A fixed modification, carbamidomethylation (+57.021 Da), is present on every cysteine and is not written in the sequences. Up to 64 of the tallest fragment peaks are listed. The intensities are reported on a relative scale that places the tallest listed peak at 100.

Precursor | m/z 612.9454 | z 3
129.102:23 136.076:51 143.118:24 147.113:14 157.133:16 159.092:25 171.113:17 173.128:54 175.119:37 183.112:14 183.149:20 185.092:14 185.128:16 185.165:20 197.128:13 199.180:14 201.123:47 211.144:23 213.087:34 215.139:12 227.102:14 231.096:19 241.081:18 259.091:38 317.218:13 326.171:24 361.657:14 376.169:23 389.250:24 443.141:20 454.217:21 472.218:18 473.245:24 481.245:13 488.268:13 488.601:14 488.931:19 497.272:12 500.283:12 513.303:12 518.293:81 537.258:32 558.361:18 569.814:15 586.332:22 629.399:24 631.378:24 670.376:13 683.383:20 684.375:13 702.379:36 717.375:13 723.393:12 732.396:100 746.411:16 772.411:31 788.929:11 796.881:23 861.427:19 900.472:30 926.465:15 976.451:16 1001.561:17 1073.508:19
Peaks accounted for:
Imm-Y	136.08
Imm-W	159.09
y1	175.12
a2	201.12
y3	389.25
internal-PDDD	443.14
b4	472.22
y4-H2O	500.28
y4	518.29
y9++	537.26
y5	631.38
y7	861.43
y8	976.45
y9	1073.51
Peptide call: EVWGYEPDDDIETIR, high
Modified residues: none | Precursor mass error: -3.8 ppm | Bond coverage: 8 of 14 | Observed mass: 1835.814 Da | Stretches of unproven order: E1-G4, Y5-E6, T13-I14

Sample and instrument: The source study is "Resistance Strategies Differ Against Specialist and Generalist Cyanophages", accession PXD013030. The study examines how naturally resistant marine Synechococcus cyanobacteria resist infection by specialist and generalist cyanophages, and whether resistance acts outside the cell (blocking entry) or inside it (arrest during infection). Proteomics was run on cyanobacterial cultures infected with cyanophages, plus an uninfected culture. The sample: organism: Synechococcus; treatment: cyanophage infection. The proteins underwent trypsin digestion. Recorded with HCD fragmentation (instrument: Q Exactive).